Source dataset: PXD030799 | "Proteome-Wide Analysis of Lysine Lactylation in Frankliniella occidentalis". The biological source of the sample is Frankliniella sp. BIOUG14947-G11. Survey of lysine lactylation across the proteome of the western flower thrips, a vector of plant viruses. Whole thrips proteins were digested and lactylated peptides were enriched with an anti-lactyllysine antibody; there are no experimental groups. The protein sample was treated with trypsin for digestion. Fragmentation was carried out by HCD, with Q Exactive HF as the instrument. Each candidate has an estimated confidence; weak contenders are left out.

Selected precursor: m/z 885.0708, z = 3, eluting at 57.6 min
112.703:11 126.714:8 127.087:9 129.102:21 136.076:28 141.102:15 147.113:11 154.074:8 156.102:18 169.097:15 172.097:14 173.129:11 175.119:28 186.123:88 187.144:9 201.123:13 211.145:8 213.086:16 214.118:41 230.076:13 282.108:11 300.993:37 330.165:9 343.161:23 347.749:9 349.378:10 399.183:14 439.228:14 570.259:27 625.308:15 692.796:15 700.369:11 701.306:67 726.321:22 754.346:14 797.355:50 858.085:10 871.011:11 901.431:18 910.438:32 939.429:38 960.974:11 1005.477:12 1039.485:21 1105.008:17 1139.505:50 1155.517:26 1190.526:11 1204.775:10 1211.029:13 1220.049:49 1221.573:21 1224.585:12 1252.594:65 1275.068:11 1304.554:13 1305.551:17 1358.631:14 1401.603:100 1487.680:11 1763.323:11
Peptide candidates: {"HWDSK[Lactyl]AINDLPDSYGQEWTYR": 0.90}
Mods: lactylation on K5
Theoretical neutral mass: 2652.1881 Da
Precursor error: +0.9 ppm
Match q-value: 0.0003
Residues whose order the peaks leave open: H1-K5, N8-D9, D12-Y14, G15-Q16, T19-Y20
Peak labels:
175.119 → y1
439.228 → y3
625.308 → y4
754.346 → y5
939.429 → y7
1304.554 → y10
1401.603 → y11
701.306 → y11^2+
726.321 → b5
797.355 → b6
399.183 → b6^2+
910.438 → b7
1139.505 → b9
570.259 → b9^2+
1252.594 → b10
692.796 → y11-NH3^2+
211.145 → LP internal
213.086 → PD internal
230.076 → ND internal
343.161 → IND internal
136.076 → imm Y
1305.551 → y10 isotope